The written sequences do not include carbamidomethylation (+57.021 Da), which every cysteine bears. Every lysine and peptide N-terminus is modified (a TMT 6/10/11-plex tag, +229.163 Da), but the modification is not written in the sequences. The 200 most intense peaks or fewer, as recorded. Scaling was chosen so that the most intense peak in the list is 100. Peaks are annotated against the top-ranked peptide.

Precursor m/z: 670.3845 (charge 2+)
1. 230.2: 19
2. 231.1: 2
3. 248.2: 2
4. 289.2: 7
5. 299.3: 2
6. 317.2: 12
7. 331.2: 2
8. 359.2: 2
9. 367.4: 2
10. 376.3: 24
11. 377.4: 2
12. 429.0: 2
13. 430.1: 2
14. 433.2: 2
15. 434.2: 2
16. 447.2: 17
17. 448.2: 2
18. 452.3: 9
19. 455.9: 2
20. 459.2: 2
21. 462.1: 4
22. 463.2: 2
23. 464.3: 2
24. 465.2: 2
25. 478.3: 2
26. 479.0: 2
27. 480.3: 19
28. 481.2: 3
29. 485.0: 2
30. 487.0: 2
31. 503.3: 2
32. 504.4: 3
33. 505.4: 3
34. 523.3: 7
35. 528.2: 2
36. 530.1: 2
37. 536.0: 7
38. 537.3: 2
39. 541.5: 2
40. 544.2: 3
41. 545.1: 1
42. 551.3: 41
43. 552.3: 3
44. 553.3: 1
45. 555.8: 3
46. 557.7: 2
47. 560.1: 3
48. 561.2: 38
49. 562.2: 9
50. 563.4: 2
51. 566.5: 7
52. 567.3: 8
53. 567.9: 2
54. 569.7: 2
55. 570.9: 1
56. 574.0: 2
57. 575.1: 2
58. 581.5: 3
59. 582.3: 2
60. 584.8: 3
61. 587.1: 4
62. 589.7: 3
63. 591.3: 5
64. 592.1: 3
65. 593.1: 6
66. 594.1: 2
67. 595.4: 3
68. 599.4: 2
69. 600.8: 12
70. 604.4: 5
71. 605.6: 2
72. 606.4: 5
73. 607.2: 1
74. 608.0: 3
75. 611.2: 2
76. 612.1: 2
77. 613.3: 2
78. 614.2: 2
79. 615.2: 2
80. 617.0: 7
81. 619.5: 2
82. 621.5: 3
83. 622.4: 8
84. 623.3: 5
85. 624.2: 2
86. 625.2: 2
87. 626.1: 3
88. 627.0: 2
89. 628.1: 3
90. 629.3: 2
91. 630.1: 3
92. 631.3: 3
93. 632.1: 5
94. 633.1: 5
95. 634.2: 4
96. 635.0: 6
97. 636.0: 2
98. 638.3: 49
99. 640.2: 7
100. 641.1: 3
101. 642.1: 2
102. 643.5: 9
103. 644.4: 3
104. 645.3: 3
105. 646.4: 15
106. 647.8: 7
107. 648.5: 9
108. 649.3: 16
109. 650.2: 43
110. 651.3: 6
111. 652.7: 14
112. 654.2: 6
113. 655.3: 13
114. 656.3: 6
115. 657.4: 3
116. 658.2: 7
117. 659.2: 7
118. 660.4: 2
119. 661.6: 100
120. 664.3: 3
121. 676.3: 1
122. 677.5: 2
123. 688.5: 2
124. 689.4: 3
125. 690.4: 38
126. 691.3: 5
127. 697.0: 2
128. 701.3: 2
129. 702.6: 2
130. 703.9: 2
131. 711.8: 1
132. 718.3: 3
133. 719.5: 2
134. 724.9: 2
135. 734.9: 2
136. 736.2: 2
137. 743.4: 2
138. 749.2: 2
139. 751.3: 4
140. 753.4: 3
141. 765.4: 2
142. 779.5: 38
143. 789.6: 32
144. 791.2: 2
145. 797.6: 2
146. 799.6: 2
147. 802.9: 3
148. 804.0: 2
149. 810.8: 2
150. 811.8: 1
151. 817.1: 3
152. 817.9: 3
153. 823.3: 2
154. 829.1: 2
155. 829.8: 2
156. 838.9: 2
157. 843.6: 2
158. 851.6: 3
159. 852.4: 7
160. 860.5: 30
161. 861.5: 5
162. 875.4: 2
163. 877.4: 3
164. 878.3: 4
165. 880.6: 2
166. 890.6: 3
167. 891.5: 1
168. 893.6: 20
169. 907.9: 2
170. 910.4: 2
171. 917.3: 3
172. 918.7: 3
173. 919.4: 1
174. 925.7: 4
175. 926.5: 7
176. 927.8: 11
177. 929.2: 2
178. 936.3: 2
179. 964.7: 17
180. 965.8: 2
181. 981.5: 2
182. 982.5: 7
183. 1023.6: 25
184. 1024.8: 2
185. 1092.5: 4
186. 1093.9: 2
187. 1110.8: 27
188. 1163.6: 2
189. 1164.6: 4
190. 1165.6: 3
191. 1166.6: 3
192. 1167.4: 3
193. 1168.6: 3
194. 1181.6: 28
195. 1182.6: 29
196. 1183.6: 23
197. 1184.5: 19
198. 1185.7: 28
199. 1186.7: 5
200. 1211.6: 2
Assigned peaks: 376.3 [y1], 447.2 [y2], 561.2 [y3], 690.4 [y4], 789.6 [y5], 860.5 [y6], 1023.6 [y7], 317.2 [b1], 480.3 [b2], 551.3 [b3], 650.2 [b4], 779.5 [b5], 893.6 [b6], 964.7 [b7], 289.2 [a1], 452.3 [a2], 523.3 [a3], 622.4 [a4], 661.6 [p-H2O++], 377.4 [y1 13C], 448.2 [y2 13C], 481.2 [b2 13C], 552.3 [b3 13C], 562.2 [y3 13C], 651.3 [b4 13C], 691.3 [y4 13C], 861.5 [y6 13C], 965.8 [b7 13C], 1024.8 [y7 13C]
Likeliest peptide: SYAVENAK (99%)
PTMs: only the fixed ones
Chemical formula: C54[13C]8H100N12[15N]2O18
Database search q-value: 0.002
Peptide ends: one end was not made by the enzyme
Residues whose order the peaks leave open: none

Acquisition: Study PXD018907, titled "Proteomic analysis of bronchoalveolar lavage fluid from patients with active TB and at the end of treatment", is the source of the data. Organism(s): Homo sapiens. Conditions of this sample: material: bronchoalveolar lavage fluid supernatant; mixed groups: active TB pretreatment and end of treatment in one TMT set; extract: albumin and IgG depleted, C18 StageTip fractionated peptides; fraction: fraction 3. Proteins were subjected to digestion with trypsin. Peptides were fragmented with CID and the spectra were recorded on Orbitrap Fusion Lumos. The fragment scans are low resolution (about ±0.5 m/z).